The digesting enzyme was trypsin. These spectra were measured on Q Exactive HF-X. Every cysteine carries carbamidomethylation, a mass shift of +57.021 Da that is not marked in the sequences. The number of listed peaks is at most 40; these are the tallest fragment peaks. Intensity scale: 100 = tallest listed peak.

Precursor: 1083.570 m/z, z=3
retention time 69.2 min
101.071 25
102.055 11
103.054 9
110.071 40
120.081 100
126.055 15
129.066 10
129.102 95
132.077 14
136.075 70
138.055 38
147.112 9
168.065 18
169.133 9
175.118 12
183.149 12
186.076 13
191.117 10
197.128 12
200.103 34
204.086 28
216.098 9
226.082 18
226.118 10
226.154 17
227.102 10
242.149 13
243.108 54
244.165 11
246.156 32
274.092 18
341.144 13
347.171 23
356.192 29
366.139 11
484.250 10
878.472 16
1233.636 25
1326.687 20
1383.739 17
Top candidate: NQLQLSVGNAMFVQEELKLLDKFIEDAR (probable, 90%)
PTMs: none; Formula: C144H234N38O45S; Share of listed intensity explained: 37%; Neutral mass: 3247.688 Da
What each peak is: y_1 175.12, y_2 246.16, y_7 878.47, y_21(2+) 1233.64, y_23(2+) 1326.69, b_2 243.11, b_3 356.19, b_4 484.25, b_2-NH3 226.08, Q immonium 101.07, E immonium 102.06, F immonium 120.08